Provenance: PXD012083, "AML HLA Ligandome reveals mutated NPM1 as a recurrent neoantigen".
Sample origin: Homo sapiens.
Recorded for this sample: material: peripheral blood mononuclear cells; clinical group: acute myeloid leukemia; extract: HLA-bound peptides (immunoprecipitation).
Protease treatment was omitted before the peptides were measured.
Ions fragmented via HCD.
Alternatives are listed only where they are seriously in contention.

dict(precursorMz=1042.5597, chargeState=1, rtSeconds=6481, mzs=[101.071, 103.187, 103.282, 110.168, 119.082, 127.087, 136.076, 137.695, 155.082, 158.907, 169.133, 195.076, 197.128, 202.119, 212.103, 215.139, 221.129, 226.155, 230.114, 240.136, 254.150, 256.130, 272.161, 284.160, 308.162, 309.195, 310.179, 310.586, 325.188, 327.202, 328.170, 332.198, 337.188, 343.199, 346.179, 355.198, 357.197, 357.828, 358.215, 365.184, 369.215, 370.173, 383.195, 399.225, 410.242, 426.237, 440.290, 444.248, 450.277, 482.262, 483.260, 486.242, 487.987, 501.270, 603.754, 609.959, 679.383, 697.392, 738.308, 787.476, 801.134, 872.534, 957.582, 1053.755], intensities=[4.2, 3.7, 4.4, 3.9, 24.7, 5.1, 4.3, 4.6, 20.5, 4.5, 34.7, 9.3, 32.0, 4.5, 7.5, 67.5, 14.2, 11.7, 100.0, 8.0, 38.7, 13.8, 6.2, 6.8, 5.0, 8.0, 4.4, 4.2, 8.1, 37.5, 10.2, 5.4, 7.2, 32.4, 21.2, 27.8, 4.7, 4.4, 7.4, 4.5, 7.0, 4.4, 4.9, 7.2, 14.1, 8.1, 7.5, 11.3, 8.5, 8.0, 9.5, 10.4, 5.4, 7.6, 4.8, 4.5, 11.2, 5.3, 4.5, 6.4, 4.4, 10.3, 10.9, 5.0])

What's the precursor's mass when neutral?
1041.552 Da, from (m/z − 1.00728) × 1.

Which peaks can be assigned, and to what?
215.139,y2
346.179,y3
230.114,b2
343.199,b3
444.248,b4
501.270,b5
697.392,b7
197.128,y2-H2O
328.170,y3-H2O
483.260,b5-H2O
679.383,b7-H2O
202.119,a2
254.150,int. GPV
256.130,int. TGP
272.161,int. LTG
355.198,int. TGPV
369.215,int. LTGP
101.071,imm Q

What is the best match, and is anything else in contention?
1. TQLTGPVMPV (confidence 0.99)

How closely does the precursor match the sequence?
The m/z should be 1042.5601 in theory, so the error is -0.4 ppm.

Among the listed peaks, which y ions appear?
y2 and y3.

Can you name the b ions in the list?
b2, b3, b4, b5 and b7.